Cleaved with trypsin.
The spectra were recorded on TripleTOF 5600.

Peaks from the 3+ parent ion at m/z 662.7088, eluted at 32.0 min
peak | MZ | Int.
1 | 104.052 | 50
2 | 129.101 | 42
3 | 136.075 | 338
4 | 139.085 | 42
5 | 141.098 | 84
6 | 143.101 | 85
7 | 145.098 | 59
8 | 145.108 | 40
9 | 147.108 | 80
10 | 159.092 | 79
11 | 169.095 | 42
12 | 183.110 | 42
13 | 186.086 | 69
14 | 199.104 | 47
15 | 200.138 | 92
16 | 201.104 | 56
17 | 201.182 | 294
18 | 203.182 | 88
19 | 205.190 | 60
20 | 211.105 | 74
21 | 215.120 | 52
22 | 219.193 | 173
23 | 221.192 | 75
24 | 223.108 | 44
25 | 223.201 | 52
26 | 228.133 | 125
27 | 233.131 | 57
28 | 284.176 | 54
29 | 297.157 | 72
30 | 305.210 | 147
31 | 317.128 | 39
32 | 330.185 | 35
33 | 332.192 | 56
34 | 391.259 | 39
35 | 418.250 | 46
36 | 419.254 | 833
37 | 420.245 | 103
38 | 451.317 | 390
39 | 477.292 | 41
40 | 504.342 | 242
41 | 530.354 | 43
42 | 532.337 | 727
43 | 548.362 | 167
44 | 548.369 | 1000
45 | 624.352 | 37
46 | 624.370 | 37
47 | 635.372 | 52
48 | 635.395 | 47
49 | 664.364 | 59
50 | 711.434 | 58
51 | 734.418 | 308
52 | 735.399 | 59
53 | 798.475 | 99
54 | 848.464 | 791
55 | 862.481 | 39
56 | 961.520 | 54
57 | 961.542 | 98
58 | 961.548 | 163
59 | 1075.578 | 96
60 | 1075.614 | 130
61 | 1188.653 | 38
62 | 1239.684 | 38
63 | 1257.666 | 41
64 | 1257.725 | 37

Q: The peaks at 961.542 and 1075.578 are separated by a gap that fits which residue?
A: Between the peaks lies a gap of 114.036, matching asparagine (N), for which the residue mass is 114.043.

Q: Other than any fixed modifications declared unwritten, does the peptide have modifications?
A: The answer is yes: an iTRAQ 8-plex tag on the N-terminus and an iTRAQ 8-plex tag on K12.

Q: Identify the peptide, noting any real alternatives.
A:
1) (+304.21)-NIMANLNLSYPK(+304.21), probability 99%

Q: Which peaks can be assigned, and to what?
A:
m/z 548.369: y2
m/z 419.254: b1
m/z 848.464: b5
m/z 532.337: b2
m/z 451.317: y1
m/z 136.075: imm. Y
m/z 734.418: b4
m/z 504.342: a2
m/z 305.210: tag ion
m/z 228.133: internal NL
m/z 798.475: y4
m/z 961.542: b6
m/z 1075.578: b7
m/z 200.138: internal NL-CO
m/z 186.086: internal AN
m/z 711.434: y3
m/z 104.052: imm. M
m/z 391.259: a1
m/z 317.128: internal MAN
m/z 1188.653: b8

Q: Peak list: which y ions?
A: y1, y2, y3 and y4.

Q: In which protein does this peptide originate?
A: persulfide dioxygenase (Ahy_A07g037014, A0A445CHM7), residues 262 to 273; number of other genes with the same peptide: 1.

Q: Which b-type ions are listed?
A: b1, b2, b4, b5, b6, b7 and b8.

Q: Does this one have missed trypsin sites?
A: There are none.